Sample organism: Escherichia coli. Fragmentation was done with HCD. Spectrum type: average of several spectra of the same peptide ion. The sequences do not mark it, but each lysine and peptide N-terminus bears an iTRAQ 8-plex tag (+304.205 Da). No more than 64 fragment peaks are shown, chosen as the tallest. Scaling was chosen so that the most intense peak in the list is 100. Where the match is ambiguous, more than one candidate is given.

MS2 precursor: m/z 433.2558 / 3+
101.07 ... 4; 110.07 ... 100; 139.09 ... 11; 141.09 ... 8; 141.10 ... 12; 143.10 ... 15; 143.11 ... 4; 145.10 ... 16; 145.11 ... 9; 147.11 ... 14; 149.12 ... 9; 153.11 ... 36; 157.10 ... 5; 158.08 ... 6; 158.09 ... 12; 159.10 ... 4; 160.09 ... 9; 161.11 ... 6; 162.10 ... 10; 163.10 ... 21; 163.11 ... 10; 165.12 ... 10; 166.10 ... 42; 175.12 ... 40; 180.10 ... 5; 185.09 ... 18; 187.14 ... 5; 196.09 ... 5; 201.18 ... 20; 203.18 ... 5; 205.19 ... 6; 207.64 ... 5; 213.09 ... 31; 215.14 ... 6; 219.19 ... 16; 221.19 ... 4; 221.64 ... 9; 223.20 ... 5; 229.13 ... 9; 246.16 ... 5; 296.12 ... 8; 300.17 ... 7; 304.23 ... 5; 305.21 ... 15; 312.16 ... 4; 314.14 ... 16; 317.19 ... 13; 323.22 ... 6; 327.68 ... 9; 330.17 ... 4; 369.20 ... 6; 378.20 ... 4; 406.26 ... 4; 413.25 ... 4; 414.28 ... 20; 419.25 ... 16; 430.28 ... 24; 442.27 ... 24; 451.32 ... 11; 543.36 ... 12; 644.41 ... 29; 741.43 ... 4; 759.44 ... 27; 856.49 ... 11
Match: HPDTLLAAR
Confidence: very high, 99%
Other possibilities: nothing close
Mods: only the fixed ones
Molecular formula: C50[13C]7H96N17[15N]O16
Theoretical neutral mass: 1296.7457 Da
Share of listed intensity explained: 56%
Protein: Glutamine--fructose-6-phosphate aminotransferase [isomerizing] (glmS, P17169)
Residues: 166-174
Protein's organism: Escherichia coli
Annotation:
mz,ion
110.07,immonium H
175.12,y1
213.09,internal PD
644.41,y6
759.44,y7
442.27,b1
430.28,y4
414.28,a1
185.09,internal PD-CO
314.14,internal PDT
305.21,whole tag
317.19,y3
158.09,y1-NH3
543.36,y5
856.49,y8
327.68,b3 2+
221.64,b1 2+
229.13,y2-NH3
296.12,internal PDT-H2O
300.17,y3-NH3
215.14,internal TL
369.20,b4-H2O 2+
187.14,internal TL-CO
246.16,y2
312.16,internal DTL-H2O
741.43,y7-H2O
330.17,internal DTL
378.20,b4 2+
413.25,y4-NH3